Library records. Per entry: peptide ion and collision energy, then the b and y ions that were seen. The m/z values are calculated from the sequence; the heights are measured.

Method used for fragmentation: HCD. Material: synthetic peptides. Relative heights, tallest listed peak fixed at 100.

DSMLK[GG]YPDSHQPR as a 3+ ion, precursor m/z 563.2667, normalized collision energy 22
203.066 14 b2
269.148 2 y4++
272.172 4 y2
312.664 22 y5++
334.107 19 b3
370.178 1 y6++
400.230 4 y3
418.704 27 y7++
447.191 10 b4
500.236 58 y8++
537.289 2 y4
621.305 100 y9++
624.321 3 y5
677.847 87 y10++
689.329 11 b5
739.348 2 y6
743.367 41 y11++
786.883 2 y12++
836.401 10 y7
852.392 5 b6
999.464 3 y8
1064.472 2 b8

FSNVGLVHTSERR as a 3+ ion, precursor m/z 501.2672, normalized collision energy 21
166.114 2 y2++
235.108 20 b2
349.151 10 b3
393.204 2 y6++
442.738 4 y7++
448.219 9 b4
499.281 6 y8++
527.791 90 y9++
577.325 26 y10++
634.347 100 y11++
677.863 64 y12++

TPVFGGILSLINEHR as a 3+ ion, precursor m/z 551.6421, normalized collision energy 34
156.593 2 y2++
175.119 22 y1
199.108 27 b2
278.135 7 y4++
298.176 21 b3
312.178 38 y2
334.677 15 y5++
391.219 8 y6++
434.735 12 y7++
441.220 16 y3
445.245 7 b4
491.277 11 y8++
502.266 2 b5
547.819 2 y9++
555.263 100 y4
559.287 16 b6
576.330 4 y10++
604.841 13 y11++
668.347 74 y5
672.372 30 b7
678.375 19 y12++
727.909 5 y13++
776.436 2 y14++
781.432 27 y6
785.456 7 b8
868.464 58 y7
872.488 5 b9
981.548 23 y8
985.572 1 b10
1151.653 2 y10
1208.675 5 y11
1355.743 2 y12

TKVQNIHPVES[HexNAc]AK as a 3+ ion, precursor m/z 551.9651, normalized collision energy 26
147.113 5 y1
218.150 2 y2
230.150 52 b2
329.218 21 b3
411.235 34 b7++
417.216 27 y6++
457.277 5 b4
485.746 3 y7++
509.296 3 b9++
571.320 4 b5
573.817 4 b10++
599.309 7 y9++
637.304 3 y4
663.338 17 y10++
684.404 22 b6
712.873 100 y11++
821.463 44 b7
833.425 28 y6
970.484 3 y7
1017.584 3 b9
1146.627 6 b10

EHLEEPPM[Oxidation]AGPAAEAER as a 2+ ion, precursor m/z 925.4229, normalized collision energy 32
175.119 6 y1
267.109 80 b2
375.199 9 y3
380.193 56 b3
504.241 4 y4
509.235 35 b4
558.261 9 y11++
575.278 9 y5
606.788 50 y12++
638.278 44 b5
735.331 2 b6
743.368 10 y7
800.390 18 y8
860.902 4 y16++
871.427 11 y9
1018.462 2 y10
1115.515 16 y11
1212.568 100 y12
1341.610 16 y13
1470.653 15 y14
1583.737 11 y15

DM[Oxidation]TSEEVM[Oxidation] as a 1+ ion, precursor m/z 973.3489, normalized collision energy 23
166.053 38 y1
265.122 59 y2
364.117 39 b3
394.164 46 y3
580.192 40 b5
709.234 100 b6
808.303 95 b7

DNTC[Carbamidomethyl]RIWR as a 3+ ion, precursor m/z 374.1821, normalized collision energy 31
175.119 68 y1
230.077 9 b2
315.695 38 y4++
361.198 80 y2
395.711 84 y5++
446.235 100 y6++
474.282 47 y3
503.256 29 y7++